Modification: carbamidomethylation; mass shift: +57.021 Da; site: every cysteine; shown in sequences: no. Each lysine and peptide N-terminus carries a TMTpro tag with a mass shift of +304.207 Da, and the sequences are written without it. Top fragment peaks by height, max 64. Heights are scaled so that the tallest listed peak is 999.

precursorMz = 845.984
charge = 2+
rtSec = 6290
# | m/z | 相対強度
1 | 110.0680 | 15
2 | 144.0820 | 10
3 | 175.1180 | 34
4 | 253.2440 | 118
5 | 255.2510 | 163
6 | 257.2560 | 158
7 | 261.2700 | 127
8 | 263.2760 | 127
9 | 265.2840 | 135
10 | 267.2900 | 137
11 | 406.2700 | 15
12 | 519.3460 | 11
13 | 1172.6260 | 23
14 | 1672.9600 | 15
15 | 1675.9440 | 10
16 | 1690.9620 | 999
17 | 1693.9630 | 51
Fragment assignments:
  175.1180 y1
  1172.6260 y11
  406.2700 b1
  519.3460 b2
  1690.9620 precursor
Hits:
1. TLPQSSSVAEVLR: fairly high, 90%
Modifications: only the fixed ones
Chemical formula: C67[13C]7H128N18[15N]2O24
Intensity explained: 50%
Measured neutral mass: 1689.953 Da
Stretches of unproven order: P3-L12

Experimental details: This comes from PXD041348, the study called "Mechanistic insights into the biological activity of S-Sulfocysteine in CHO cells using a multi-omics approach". Source organism: Cricetulus griseus. Recorded for this sample: run type: fraction series; strain: CHO-K1 GS; material: cells; extract: tryptic peptides, high pH reversed-phase fraction; fraction: fraction 3. Proteins were digested with trypsin. The spectra were recorded on timsTOF Pro.